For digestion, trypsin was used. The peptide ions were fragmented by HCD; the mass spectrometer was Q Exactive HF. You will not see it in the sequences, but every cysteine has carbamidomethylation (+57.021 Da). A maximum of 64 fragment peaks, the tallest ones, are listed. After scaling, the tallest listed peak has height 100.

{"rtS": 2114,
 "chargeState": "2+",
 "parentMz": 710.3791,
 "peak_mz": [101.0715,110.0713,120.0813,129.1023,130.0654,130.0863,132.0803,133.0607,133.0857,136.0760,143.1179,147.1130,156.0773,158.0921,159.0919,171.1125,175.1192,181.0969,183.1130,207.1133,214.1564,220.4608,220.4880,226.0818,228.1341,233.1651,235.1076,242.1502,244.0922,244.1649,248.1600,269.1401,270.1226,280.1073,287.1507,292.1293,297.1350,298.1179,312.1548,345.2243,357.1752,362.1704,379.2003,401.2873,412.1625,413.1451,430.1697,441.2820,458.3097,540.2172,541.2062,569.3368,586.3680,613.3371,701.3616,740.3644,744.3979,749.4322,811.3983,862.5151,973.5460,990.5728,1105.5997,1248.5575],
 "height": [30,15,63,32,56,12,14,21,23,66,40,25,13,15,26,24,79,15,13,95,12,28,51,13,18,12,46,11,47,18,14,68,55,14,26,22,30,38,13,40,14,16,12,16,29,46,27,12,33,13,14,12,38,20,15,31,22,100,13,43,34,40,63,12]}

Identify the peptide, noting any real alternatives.
- QWDQLYQLGLR (90%)

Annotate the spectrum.
101.0715 a1, 136.0760 imm Y, 143.1179 LG-28 internal, 158.0921 y1-17, 159.0919 imm W, 171.1125 LG internal, 175.1192 y1, 214.1564 QL-28 internal, 242.1502 QL internal, 244.0922 DQ internal, 287.1507 a2, 292.1293 YQ internal, 297.1350 b2-18, 298.1179 b2-17, 345.2243 y3, 357.1752 DQL internal, 412.1625 b3-18, 413.1451 b3-17, 430.1697 b3, 441.2820 y4-17, 458.3097 y4, 540.2172 b4-18, 541.2062 b4-17, 569.3368 y5-17, 586.3680 y5, 701.3616 precursor-18(2+), 749.4322 y6, 862.5151 y7, 973.5460 y8-17, 990.5728 y8, 1105.5997 y9

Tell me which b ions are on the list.
b3.

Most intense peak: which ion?
For m/z 749.4322, the assignment is y6: the last 6 residues (YQLGLR), charge 1+.